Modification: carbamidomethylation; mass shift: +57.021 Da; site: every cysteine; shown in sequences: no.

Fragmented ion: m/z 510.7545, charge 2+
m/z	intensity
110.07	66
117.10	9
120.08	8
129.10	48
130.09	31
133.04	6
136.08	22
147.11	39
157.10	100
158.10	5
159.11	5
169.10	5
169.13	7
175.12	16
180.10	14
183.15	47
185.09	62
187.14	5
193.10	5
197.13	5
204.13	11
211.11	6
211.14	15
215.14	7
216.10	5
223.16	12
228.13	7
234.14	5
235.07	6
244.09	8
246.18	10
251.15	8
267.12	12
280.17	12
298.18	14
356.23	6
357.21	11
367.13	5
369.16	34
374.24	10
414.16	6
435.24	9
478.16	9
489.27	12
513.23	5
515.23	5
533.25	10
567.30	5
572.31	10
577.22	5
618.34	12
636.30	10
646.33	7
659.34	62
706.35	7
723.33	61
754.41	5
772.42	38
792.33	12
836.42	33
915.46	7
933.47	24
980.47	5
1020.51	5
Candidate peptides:
1) SPLSM[Oxidation]DQVK - 0.99
Modified residues: oxidation on M5 | Elemental formula: C42H73N11O16S | Calculated mass: 1019.4957 Da | Error: -1.3 ppm | Explained intensity: 66% | Cleavages seen: 8 of 8 | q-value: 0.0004 | Stretches of unproven order: none
Fragment assignments: 129.10 is y1-H2O, 130.09 is y1-NH3, 147.11 is y1, 157.10 is a2, 158.10 is a2 isotope, 183.15 is internal PL-CO, 185.09 is b2, 211.14 is internal PL, 216.10 is internal DQ-CO, 228.13 is internal QV, 235.07 is internal SM[Oxidation], 244.09 is internal DQ, 246.18 is y2, 280.17 is b3-H2O, 298.18 is b3, 356.23 is y3-H2O, 357.21 is y3-NH3, 374.24 is y3, 478.16 is internal SM[Oxidation]DQ, 489.27 is y4, 572.31 is y5-CH4SO, 636.30 is y5, 659.34 is y6-CH4SO, 723.33 is y6, 772.42 is y7-CH4SO, 836.42 is y7, 915.46 is y8-H2O, 933.47 is y8, 1020.51 is parent

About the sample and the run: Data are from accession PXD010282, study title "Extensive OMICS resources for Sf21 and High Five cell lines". Organisms in this study: Spodoptera frugiperda and Trichoplusia ni. Sample conditions: strain: Sf21; material: cells; extract: tryptic peptides, high pH reversed-phase prefractionated; method: MaxQuant Andromeda peak list, HCD FTMS. Digestion was done with trypsin. Processing: isotope clusters collapsed and converted to charge 1; other peaks left as measured.